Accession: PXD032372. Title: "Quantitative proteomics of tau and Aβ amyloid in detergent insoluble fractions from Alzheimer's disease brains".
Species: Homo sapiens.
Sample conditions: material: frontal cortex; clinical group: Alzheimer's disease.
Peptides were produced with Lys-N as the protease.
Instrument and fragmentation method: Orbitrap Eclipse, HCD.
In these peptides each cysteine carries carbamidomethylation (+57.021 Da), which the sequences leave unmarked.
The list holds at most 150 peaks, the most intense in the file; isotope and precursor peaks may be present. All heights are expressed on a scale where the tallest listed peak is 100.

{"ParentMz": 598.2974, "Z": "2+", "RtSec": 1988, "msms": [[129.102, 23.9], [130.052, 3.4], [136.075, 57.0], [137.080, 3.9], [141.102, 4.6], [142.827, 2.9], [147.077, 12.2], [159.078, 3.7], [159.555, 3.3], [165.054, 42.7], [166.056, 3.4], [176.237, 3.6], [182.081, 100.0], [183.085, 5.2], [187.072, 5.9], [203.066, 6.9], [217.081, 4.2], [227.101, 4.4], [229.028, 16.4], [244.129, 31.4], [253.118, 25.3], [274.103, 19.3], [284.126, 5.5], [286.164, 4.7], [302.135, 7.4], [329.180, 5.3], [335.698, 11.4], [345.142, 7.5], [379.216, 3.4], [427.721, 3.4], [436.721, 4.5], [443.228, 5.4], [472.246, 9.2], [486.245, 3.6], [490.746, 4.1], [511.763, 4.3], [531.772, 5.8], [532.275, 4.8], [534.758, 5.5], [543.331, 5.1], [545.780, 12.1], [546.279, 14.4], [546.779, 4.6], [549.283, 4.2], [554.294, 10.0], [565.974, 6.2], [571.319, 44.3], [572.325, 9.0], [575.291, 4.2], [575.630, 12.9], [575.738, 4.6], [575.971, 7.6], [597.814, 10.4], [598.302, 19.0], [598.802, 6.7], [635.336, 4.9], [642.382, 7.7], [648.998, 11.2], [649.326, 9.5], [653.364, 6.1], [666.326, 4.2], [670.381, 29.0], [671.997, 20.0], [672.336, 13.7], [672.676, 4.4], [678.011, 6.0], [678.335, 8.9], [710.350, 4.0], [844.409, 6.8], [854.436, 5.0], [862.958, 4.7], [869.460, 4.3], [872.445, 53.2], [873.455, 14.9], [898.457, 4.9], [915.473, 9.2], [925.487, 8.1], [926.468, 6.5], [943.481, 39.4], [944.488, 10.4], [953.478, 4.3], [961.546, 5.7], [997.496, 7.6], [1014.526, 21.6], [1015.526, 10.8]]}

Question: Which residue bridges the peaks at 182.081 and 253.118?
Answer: Peak-to-peak difference 71.037; matches alanine (A), residue mass 71.037.

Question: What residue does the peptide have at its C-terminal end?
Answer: Residue: tyrosine (Y).

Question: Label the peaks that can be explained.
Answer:
136.075,imm. Y
137.080,imm. Y iso1
182.081,y1+
183.085,y1+ iso1
187.072,internal DA
203.066,internal SD
253.118,y2+
274.103,internal SDA
284.126,internal VSD-H2O
286.164,b5++
302.135,internal VSD
329.180,internal TQV
335.698,b6++
345.142,internal SDAA
379.216,b7++
427.721,b8-H2O++
436.721,b8++
472.246,b4+
554.294,b5-NH3+
571.319,b5+
572.325,b5+ iso1
598.302,parent++
598.802,parent++ iso1
653.364,b6-NH3+
670.381,b6+
854.436,b8-H2O+
872.445,b8+
873.455,b8+ iso1
925.487,b9-H2O+
926.468,b9-NH3+
943.481,b9+
944.488,b9+ iso1
997.496,b10-NH3+
1014.526,b10+
1015.526,b10+ iso1

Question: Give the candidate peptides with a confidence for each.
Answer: KNTQVVSDAAY
ID confidence: 90%